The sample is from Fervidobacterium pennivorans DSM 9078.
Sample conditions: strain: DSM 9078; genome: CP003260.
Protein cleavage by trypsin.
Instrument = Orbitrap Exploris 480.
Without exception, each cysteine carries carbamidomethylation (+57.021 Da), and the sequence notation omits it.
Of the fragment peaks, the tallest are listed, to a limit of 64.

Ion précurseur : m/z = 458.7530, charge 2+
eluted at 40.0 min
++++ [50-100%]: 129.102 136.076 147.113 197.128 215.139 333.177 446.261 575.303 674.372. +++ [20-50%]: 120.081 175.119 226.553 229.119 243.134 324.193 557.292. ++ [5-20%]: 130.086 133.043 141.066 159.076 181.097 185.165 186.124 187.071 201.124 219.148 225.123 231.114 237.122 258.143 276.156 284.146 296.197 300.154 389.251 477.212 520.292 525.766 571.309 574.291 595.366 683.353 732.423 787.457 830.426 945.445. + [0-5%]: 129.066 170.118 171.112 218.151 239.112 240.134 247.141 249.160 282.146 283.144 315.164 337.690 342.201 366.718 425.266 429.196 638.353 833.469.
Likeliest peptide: ELVEIGEK
ID confidence: 99%
Calculated mass: 915.4913 Da
Cleavages seen: 7 of 7
Source protein: 2,3,4,5-tetrahydropyridine-2,6-dicarboxylate N-acetyltransferase (dapH, H9UAB1)
Location: 112-119
Organism: Fervidobacterium pennivorans
Measured neutral mass: 915.491 Da
Stretches of unproven order: none
Interpreted peaks: 215.14: a2, 333.18: y3, 129.10: y1-18, 575.30: y5, 446.26: y4, 674.37: y6, 147.11: y1, 557.29: y5-18, 229.12: internal VE, 324.19: b3-18, 243.13: b2, 201.12: internal VE-28, 225.12: b2-18, 130.09: y1-17, 258.14: y2-18, 187.07: internal GE, 276.16: y2, 300.15: internal EIG, 159.08: internal GE-28, 787.46: y7, 429.20: internal EIGE, 342.20: b3, 337.69: y6^2, 171.11: internal IG, 315.16: y3-18, 282.15: internal EIG-18
Likely co-fragmented peptide: LKGKDFYMTLR, 3+, precursor 457.92. Ions: 175.12: y1, 389.25: y3, 520.29: y4, 683.35: y5, 830.43: y6, 945.45: y7